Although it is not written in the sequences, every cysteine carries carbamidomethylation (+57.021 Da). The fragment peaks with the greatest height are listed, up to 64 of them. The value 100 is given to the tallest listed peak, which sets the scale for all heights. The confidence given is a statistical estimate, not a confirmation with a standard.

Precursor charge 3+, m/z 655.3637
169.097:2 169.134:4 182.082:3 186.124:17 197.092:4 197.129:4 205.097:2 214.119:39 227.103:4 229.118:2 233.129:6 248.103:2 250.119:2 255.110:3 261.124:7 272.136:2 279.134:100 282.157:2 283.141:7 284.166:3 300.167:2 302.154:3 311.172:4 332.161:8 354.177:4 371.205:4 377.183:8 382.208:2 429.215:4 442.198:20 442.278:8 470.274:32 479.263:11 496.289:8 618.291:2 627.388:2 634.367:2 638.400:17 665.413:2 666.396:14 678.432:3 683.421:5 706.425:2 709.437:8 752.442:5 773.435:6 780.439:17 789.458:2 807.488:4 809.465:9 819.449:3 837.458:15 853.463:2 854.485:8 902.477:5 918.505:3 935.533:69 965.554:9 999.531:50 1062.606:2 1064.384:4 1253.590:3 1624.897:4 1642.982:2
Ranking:
1. DRVVPVNGKPEIRPIM(+15.99)Q (99%)
Calculated monoisotopic mass: 1963.0673 Da | Bonds covered: 10 of 16 | Protein match: Dihydrolipoyllysine-residue succinyltransferase component of 2-oxoglutarate dehydrogenase complex, mitochondrial (dlst-1, O45148) | Residues: 411-427 | Observed mass: 1963.069 Da | Specificity: one end was not made by the enzyme
Identified fragments:
y6+	773.435
y7+ +E	902.477
y8+ +P	999.531
b2+ +DR	272.136
b3+ +V	371.205
b4+ +V	470.274
b5++ +P	284.166
b6+ +V	666.396
b7+ +N	780.439
b8+ +G	837.458
b9+ +K	965.554
b10+ +P	1062.606
y6-CH4SO+	709.437
y8-CH4SO+	935.533
b2-NH3+	255.110
b3-NH3+	354.177
b7-NH3++	382.208
b8-H2O+	819.449
a4+	442.278
a6+	638.400
a7+	752.442
a8+	809.465
int. NGK	300.167
int. PVN	311.172
int. PEIR	496.289
int. PEIRPI	706.425

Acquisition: The sample under study is from Caenorhabditis elegans. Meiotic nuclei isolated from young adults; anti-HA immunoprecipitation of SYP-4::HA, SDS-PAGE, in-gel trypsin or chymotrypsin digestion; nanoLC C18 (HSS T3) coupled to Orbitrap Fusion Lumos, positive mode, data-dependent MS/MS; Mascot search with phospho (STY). Conditions of this sample: strain: syp-4::ha(ie29); gfp::cosa-1(meIs8); genotype: HA-tagged SYP-4, GFP-tagged COSA-1; material: meiotic nuclei from germline; time: young adult (48 hours after L1); medium: peptone-enriched nematode growth medium with E. coli OP50; treatment: bait: anti-HA antibody (SYP-4::HA); extract: anti-HA immunoprecipitation, in-gel digestion. Proteolytic enzyme: chymotrypsin.